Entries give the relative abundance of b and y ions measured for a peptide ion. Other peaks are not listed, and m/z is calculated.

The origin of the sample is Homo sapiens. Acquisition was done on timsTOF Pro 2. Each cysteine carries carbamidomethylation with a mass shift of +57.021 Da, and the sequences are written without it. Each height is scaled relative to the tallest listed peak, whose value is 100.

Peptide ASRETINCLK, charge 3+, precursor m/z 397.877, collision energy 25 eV
260.197 ... 44 [y2]
315.178 ... 31 [b3]
420.228 ... 23 [y3]
444.220 ... 32 [b4]
517.277 ... 20 [y8^2]
523.258 ... 32 [b9^2]
534.270 ... 45 [y4]
545.268 ... 84 [b5]
560.793 ... 100 [y9^2]
647.354 ... 35 [y5]
658.352 ... 44 [b6]
772.395 ... 38 [b7]
877.445 ... 17 [y7]
932.425 ... 25 [b8]

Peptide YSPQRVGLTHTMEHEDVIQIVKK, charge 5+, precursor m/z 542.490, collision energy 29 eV
251.103 ... 89 [b2]
275.208 ... 100 [y2]
374.276 ... 94 [y3]
414.289 ... 70 [y7^2]
451.248 ... 65 [b8^2]
487.360 ... 28 [y4]
536.324 ... 65 [y9^2]
570.301 ... 13 [b10^2]
604.854 ... 75 [y10^2]
615.419 ... 73 [y5]
632.315 ... 89 [b5]
728.503 ... 94 [y6]
785.419 ... 76 [y13^2]
819.396 ... 63 [b14^2]
827.571 ... 53 [y7]
883.918 ... 39 [b15^2]
904.472 ... 71 [y15^2]
942.598 ... 34 [y8]
990.965 ... 55 [b17^2]
1071.641 ... 40 [y9]

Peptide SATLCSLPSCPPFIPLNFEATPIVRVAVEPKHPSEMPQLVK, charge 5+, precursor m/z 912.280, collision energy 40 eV
260.124 ... 39 [b3]
373.208 ... 51 [b4]
583.305 ... 100 [y10^2]
584.377 ... 31 [y5]
620.271 ... 53 [b6]
733.355 ... 58 [b7]
931.492 ... 59 [y8]
973.038 ... 7 [y17^2]
1028.544 ... 19 [y9]
1077.470 ... 51 [b10]
1165.603 ... 39 [y10]